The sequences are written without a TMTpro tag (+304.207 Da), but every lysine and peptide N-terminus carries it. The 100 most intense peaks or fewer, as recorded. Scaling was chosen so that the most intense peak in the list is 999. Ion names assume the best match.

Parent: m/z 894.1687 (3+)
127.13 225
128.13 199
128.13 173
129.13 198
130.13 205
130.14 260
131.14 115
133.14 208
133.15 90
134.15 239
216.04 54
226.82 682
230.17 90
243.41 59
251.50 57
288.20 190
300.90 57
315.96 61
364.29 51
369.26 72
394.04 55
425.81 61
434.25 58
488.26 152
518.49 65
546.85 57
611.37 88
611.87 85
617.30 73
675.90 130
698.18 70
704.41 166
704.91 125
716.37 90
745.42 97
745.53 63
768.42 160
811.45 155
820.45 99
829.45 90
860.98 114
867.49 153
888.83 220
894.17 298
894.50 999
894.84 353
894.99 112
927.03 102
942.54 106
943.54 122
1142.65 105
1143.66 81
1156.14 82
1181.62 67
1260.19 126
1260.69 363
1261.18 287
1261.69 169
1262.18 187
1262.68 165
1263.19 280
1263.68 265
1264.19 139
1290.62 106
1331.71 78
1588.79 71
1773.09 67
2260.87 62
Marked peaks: 127.13 [reporter], 128.13 [reporter], 128.13 [reporter], 129.13 [reporter], 130.13 [reporter], 130.14 [reporter], 131.14 [reporter], 133.14 [reporter], 133.15 [reporter], 134.15 [reporter], 369.26 [b1++], 425.81 [b2++], 488.26 [y4], 546.85 [b4++], 611.37 [b5++], 611.87 [b5++ isotope], 617.30 [y5], 675.90 [b6++], 704.41 [b7++], 704.91 [b7++ isotope], 716.37 [y6], 811.45 [y7-H2O], 820.45 [b9++], 829.45 [y7], 860.98 [b10-H2O++], 894.17 [parent+++], 942.54 [y8], 943.54 [y8 isotope], 1142.65 [y10], 1143.66 [y10 isotope], 1588.79 [y14]
Interpretation: KLNQEEGMTVLLVEQNAR, secure
Elemental formula: C103[13C]14H200N28[15N]4O36S
Monoisotopic mass: 2679.4875 Da
Share of listed intensity explained: 41%
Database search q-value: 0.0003
Protein: Branched-chain amino acid transport system ATP-binding protein (livF, Q6MHZ5)
Protein's organism: Bdellovibrio bacteriovorus
Neutral mass: 2679.484 Da
Order not shown by the fragments: N3-Q4, Q15-R18

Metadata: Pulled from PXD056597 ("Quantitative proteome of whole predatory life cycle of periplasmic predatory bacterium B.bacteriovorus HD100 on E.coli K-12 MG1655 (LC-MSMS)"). Species of origin: Bdellovibrio bacteriovorus HD100. Conditions of this sample: strain: HD100 and K-12 MG1655; material: cell pellet; genotype: wild type; medium: Ca/HEPES buffer. Proteins were proteolysed with trypsin. The instrument was Orbitrap Fusion Lumos.